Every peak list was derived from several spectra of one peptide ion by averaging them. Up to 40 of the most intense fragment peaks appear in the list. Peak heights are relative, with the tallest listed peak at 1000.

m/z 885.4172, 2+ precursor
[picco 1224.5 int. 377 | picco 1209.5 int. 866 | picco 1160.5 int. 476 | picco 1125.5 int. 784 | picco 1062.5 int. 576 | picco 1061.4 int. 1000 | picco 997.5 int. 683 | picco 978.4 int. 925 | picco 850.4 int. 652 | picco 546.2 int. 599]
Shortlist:
* M(+15.99)DAVLVFPSM(+15.99)PEVM(+15.99)R [60%]
Assigned peaks:
ion	m/z
y_8	978.4
y_9	1125.5
b_5	546.2
y_10	1224.5

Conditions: Taxon: Zea mays. Tandem mass spectra were obtained by HCD. MS2 resolution: low (0.5 m/z tolerance).